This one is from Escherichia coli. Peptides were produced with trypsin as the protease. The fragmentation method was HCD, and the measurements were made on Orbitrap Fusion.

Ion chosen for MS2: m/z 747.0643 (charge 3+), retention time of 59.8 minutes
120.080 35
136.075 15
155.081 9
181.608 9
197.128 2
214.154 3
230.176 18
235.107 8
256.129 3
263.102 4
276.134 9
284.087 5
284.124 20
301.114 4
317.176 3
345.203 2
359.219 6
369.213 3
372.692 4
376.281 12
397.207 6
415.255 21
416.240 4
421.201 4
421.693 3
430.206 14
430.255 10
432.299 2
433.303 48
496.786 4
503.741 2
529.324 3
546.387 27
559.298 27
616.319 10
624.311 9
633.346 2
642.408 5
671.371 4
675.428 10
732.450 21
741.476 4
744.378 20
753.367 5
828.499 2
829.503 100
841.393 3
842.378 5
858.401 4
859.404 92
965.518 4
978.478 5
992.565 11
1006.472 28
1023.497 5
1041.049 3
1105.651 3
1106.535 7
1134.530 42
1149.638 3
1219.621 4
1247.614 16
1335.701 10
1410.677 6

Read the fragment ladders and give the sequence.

From precursor m/z 747.0643 and charge 3+, the neutral mass comes to 2238.171 Da.

Series: y; read from: C-terminus; start: water plus a proton (19.018):
y1 376.281: +357.263 = K(+229.16)
y2 433.303: +57.022 = G
y3 546.387: +113.084 = L/I
y4 675.428: +129.041 = E
y5 732.450: +57.022 = G
y6 829.503: +97.053 = P
y7 992.565: +163.062 = Y
y8 1105.651: +113.086 = L/I
Beyond the last y ion, up to the whole peptide (MH+): 1133.53 = unidentified residues

We read the b series from the N-terminus, starting from a proton (1.007):
b1 359.219: +358.212 = E with the terminal +229.16
b2 430.255: +71.036 = A
b3 559.298: +129.043 = E
b4 616.319: +57.021 = G
b5 744.378: +128.059 = Q
b6 859.404: +115.026 = D
b7 1006.472: +147.068 = F
b8 1134.530: +128.058 = Q
b9 1247.614: +113.084 = L/I
b10 1410.677: +163.063 = Y

The matched peptide reads [+229.1629]-EAEGQDFQLYPGELGK[+229.1629] and has a calculated mass of 2238.157 Da. The ladders do not distinguish L from I.

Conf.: near certain
Assigned peaks:
immonium F 120.080
immonium Y 136.075
internal-PG 155.081
internal-DF-CO 235.107
internal-DF 263.102
internal-FQ 276.134
internal-PGE 284.124
internal-GQD 301.114
b_1 359.219
y_1 376.281
internal-PGEL 397.207
y_6(2+) 415.255
b_2 430.255
y_2 433.303
y_7(2+) 496.786
y_3 546.387
b_3 559.298
b_4 616.319
y_4 675.428
y_5 732.450
b_5 744.378
y_6 829.503
b_6-H2O 841.393
b_6-NH3 842.378
b_6 859.404
a_7 978.478
y_7 992.565
b_7 1006.472
y_8 1105.651
a_8 1106.535
b_8 1134.530
a_9 1219.621
b_9 1247.614
b_10 1410.677